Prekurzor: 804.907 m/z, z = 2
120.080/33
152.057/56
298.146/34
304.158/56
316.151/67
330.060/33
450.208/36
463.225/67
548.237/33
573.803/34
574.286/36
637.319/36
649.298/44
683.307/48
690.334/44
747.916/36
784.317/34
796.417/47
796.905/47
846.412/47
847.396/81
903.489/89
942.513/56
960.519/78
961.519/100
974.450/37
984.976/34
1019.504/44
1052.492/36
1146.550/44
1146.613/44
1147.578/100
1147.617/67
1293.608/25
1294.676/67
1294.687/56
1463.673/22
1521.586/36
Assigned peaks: 903.489: y7, 960.519: y8 +G, 573.803: y9++ +W, 316.151: b3 +DSL, 463.225: b4 +F, 649.298: b5 +W, 942.513: y8-H2O, 298.146: b3-H2O, 120.080: imm. F
Match: DSLFWGEQTIERK [fairly confident]
Formula: C72H109N19O23 | Calculated mass: 1607.7944 Da | Matched intensity: 27% | Bond coverage: 4 of 12 | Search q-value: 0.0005 | Protein match: Uncharacterized protein YccJ (yccJ, P0AB16) | Protein positions: 61-73 | Organism: Escherichia coli | Measured neutral mass: 1607.799 Da | Order taken from the database: D1-L3, E7-K13

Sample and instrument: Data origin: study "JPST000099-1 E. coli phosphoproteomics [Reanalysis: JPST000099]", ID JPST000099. Sample source (organism): Escherichia coli. Recorded for this sample: extract: phosphopeptide enrichment. For digestion, trypsin was used. Mass spectrometer used: TripleTOF 5600.